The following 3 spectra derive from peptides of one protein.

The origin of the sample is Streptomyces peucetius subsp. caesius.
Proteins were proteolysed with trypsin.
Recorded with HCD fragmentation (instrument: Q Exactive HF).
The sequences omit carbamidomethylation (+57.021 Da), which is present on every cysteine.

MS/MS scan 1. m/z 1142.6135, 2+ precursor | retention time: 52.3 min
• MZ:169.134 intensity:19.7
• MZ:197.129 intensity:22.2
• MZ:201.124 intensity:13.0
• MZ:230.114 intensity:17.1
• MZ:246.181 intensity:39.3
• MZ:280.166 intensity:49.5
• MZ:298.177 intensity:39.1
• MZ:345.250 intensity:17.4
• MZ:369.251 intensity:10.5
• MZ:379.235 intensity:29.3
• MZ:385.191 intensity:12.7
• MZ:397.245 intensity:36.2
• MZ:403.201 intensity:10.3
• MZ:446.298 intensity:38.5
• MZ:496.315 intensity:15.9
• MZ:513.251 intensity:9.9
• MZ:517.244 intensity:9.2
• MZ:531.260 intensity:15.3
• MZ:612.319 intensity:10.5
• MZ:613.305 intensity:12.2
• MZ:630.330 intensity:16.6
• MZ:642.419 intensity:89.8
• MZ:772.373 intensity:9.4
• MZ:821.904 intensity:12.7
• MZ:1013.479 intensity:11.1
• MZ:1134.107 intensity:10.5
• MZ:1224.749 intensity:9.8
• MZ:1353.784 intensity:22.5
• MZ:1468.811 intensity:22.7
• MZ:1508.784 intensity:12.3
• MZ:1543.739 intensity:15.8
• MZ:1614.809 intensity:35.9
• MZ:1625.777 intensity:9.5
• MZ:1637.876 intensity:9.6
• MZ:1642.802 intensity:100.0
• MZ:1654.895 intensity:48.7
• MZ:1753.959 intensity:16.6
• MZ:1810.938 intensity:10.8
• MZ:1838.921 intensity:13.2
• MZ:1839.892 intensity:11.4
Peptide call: LGMTQVWDENNRVVPVTVVK
Conf.: 99%
Interpreted peaks: {"y2": 246.18, "y3": 345.25, "y4": 446.30, "y6": 642.42, "y11": 1224.75, "y12": 1353.78, "y13": 1468.81, "y14": 1654.90, "y15": 1753.96, "b4": 403.20, "b5": 531.26, "b6": 630.33, "b13": 1543.74, "b13(2+)": 772.37, "b14": 1642.80, "b14(2+)": 821.90, "b16": 1838.92, "y14-17": 1637.88, "b4-18": 385.19, "b5-18": 513.25, "b6-18": 612.32, "b6-17": 613.31, "b14-17": 1625.78, "a14": 1614.81, "a16": 1810.94, "precursor-17(2+)": 1134.11, "internal-VP-28": 169.13, "internal-VP": 197.13, "internal-VT": 201.12, "internal-TQ": 230.11, "internal-PVT-18": 280.17, "internal-PVT": 298.18, "internal-VPVT": 397.25, "internal-PVTVV": 496.32}

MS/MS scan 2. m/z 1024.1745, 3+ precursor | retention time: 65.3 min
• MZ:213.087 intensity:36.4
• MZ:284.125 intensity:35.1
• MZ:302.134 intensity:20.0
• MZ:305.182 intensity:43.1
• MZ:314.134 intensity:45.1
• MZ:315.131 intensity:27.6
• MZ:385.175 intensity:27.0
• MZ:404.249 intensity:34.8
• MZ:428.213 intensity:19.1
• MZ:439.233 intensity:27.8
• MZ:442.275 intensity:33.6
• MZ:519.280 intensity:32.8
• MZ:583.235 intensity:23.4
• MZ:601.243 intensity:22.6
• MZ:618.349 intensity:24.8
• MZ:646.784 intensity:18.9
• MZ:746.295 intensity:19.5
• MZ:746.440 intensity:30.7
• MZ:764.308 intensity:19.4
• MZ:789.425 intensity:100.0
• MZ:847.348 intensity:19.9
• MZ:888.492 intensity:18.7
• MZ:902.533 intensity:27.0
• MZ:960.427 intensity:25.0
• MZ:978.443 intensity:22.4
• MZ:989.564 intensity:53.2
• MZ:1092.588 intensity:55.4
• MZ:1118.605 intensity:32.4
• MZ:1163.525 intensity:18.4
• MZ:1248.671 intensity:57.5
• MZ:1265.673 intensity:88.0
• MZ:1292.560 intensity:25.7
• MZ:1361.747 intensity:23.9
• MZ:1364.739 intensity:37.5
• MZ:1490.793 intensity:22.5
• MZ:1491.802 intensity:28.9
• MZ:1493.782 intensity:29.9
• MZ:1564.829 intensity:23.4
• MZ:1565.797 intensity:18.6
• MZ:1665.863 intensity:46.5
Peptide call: TPDASEYTLGQEITAEVFESGVKVDVTGK
Conf.: 98%
Interpreted peaks: {"y3": 305.18, "y4": 404.25, "y5": 519.28, "y6": 618.35, "y7": 746.44, "y9": 902.53, "y10": 989.56, "y11": 1118.61, "y12": 1265.67, "y13": 1364.74, "y14": 1493.78, "y15": 1564.83, "y16": 1665.86, "b3": 314.13, "b4": 385.18, "b6": 601.24, "b7": 764.31, "b9": 978.44, "b11": 1163.53, "b12": 1292.56, "b6-18": 583.24, "b7-18": 746.30, "b8-18": 847.35, "b9-18": 960.43, "internal-PD": 213.09, "internal-PDA": 284.13, "internal-TAE": 302.13, "internal-GQE": 315.13, "internal-LGQE": 428.21}
Apparently also in the isolation window: SAVGAAVELGVGFVPYSPLGR/2 at m/z 1023.56, with y4 442.28, y7 789.43, y8 888.49, y10 1092.59, y12 1248.67, y14 1490.79

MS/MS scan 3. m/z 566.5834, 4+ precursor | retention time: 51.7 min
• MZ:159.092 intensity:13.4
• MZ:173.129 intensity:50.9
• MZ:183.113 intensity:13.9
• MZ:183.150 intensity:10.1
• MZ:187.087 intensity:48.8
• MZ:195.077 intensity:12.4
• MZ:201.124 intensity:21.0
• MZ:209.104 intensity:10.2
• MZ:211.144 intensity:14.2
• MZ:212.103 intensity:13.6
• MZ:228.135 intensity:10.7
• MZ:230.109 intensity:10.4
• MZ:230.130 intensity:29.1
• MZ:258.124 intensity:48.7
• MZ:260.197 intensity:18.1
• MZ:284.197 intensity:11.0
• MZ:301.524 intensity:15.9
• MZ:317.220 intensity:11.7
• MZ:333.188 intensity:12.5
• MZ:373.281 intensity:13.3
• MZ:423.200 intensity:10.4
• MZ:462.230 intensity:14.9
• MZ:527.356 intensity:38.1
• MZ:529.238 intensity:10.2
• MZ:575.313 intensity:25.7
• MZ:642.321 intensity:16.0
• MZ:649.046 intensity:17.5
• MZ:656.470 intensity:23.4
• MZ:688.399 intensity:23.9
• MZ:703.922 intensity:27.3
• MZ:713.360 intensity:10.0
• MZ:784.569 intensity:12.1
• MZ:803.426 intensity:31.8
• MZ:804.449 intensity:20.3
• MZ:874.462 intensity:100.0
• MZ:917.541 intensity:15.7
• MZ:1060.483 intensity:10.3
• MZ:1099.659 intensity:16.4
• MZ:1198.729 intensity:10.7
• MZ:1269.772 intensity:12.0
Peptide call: VTTQNLTVHAVDAEKGLLLIK
Conf.: 99%
Interpreted peaks: {"y2": 260.20, "y3": 373.28, "y6": 656.47, "y7": 784.57, "y10": 1099.66, "y11": 1198.73, "y12": 1269.77, "y13(2+)": 703.92, "y17(2+)": 917.54, "y19(3+)": 688.40, "b2": 201.12, "b2-18": 183.11, "a2": 173.13, "internal-GLL": 284.20, "internal-HAVD": 423.20}
Apparently also in the isolation window: AWADLLEGTR/2 at m/z 566.30, with b2 258.12, y3 333.19, y4 462.23, y5 575.31, y7 803.43, y8 874.46

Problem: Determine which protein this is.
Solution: Large ribosomal subunit protein uL3 (rplC, A0ABY6IA71).

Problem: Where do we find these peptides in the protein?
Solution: LGMTQVWDENNRVVPVTVVK (13-32), TPDASEYTLGQEITAEVFESGVKVDVTGK (88-116), VTTQNLTVHAVDAEKGLLLIK (174-194).

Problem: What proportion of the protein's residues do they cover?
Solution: The sequence coverage is 70 of 214 residues, equal to 33%.